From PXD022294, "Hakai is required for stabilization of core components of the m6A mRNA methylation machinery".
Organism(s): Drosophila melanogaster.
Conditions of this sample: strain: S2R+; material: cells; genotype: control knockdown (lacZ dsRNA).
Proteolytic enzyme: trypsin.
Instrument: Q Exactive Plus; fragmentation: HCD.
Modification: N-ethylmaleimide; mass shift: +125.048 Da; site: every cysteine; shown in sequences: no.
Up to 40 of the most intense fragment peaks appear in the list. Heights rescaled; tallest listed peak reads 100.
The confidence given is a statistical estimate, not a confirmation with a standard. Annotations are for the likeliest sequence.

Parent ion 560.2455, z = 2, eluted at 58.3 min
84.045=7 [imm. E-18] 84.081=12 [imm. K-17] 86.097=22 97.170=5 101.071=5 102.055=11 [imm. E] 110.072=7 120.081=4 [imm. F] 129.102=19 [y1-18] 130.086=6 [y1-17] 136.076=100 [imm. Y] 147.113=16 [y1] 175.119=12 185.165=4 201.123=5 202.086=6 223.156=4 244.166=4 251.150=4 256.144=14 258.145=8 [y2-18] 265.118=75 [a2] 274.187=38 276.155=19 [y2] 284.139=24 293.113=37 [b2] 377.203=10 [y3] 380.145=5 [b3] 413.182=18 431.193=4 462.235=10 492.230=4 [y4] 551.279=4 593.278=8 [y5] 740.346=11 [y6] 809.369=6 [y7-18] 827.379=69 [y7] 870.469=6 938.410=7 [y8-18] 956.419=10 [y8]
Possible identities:
* YESFTDTEK: 0.99
Monoisotopic mass: 1118.4768 Da; Matched intensity: 69%; Backbone bonds with an ion: 8 of 8; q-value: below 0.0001